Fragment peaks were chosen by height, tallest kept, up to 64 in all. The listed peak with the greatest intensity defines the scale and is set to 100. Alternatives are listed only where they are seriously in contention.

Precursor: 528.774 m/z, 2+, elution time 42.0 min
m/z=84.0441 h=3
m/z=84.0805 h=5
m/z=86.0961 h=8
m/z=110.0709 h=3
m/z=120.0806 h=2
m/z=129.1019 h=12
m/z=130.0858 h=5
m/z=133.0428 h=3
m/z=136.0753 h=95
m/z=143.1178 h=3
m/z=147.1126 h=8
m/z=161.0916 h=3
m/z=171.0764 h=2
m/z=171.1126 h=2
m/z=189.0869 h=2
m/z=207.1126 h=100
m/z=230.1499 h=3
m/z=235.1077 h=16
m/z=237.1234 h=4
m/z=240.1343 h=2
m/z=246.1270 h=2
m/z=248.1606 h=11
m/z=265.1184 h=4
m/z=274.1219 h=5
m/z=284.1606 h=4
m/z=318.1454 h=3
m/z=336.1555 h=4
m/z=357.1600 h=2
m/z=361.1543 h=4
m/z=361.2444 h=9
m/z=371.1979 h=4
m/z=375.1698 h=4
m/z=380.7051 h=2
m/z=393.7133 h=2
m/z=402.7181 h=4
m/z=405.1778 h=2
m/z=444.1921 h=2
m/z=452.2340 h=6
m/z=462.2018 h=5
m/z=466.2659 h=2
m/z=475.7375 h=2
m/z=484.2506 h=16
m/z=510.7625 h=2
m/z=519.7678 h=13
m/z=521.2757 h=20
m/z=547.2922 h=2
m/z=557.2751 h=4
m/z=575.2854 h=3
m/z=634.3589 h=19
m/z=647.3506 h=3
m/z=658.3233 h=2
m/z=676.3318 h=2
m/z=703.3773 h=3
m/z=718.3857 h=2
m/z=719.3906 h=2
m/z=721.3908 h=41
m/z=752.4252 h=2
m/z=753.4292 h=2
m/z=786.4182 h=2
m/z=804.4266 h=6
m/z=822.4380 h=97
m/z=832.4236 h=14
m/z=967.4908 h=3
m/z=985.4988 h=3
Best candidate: AYTSLC[Carbamidomethyl]LTK, probability 99%
Modified residues: carbamidomethylation on C6 | Elemental formula: C46H77N11O15S | Matched intensity: 87% | Cleavages seen: 8 of 8 | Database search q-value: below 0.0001 | Neutral mass: 1055.533 Da | Order not shown by the fragments: none
Annotation: 207.1126 (a2); 822.4380 (y7); 136.0753 (imm(Y)); 721.3908 (y6); 521.2757 (y4); 634.3589 (y5); 484.2506 (y8-H2O++); 235.1077 (b2); 519.7678 (precursor-H2O++); 129.1019 (y1-H2O); 248.1606 (y2); 361.2444 (y3); 86.0961 (imm(L/I)); 147.1126 (y1); 804.4266 (y7-H2O); 462.2018 (internal-TSLC[Carbamidomethyl]); 130.0858 (y1-NH3); 84.0805 (imm(K-NH3)); 274.1219 (internal-LC[Carbamidomethyl]); 336.1555 (b3); 402.7181 (y7-H2O++); 361.1543 (internal-SLC[Carbamidomethyl]); 375.1698 (internal-C[Carbamidomethyl]LT); 237.1234 (internal-YT-CO); 265.1184 (internal-YT); 967.4908 (y8-H2O); 703.3773 (y6-H2O); 985.4988 (y8); 318.1454 (b3-H2O); 230.1499 (y2-H2O); 161.0916 (internal-TS-CO); 133.0428 (imm(C(cam))); 171.0764 (internal-TS-H2O); 189.0869 (internal-TS); 357.1600 (internal-C[Carbamidomethyl]LT-H2O); 246.1270 (internal-LC[Carbamidomethyl]-CO); 405.1778 (b4-H2O)

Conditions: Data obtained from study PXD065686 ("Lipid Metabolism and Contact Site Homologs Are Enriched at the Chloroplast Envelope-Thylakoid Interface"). Sampled organism(s): Lathyrus oleraceus. The sample: material: chloroplast membrane fraction; extract: sucrose gradient membrane fraction, in-gel tryptic digest. The proteins were cleaved with trypsin. The mass spectrometer was Orbitrap Eclipse.